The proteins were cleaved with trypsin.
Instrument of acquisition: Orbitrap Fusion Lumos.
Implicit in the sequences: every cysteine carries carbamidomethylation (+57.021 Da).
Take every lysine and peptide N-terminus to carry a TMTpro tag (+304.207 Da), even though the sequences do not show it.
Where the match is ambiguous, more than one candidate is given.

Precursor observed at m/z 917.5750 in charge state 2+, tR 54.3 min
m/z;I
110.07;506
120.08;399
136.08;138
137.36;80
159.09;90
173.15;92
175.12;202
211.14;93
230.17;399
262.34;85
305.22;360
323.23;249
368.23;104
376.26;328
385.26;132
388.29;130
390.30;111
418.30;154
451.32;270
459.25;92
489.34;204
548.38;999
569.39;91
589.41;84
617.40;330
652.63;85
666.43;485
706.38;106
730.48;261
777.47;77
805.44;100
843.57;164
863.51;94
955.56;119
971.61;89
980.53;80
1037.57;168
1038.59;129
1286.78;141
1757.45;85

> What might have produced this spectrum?
ALQILQSIDPK
Probability correct: 0.99

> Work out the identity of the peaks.
451.32: y1, 548.38: y2, 376.26: b1, 489.34: b2, 617.40: b3, 730.48: b4, 843.57: b5, 1286.78: b9, 589.41: a3, 305.22: whole tag

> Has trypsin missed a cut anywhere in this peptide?
Missed cleavages: none.

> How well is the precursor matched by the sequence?
A theoretical m/z of 917.5683 puts the error at +7.3 ppm.

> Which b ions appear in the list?
b1, b2, b3, b4, b5 and b9.

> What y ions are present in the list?
y1 and y2.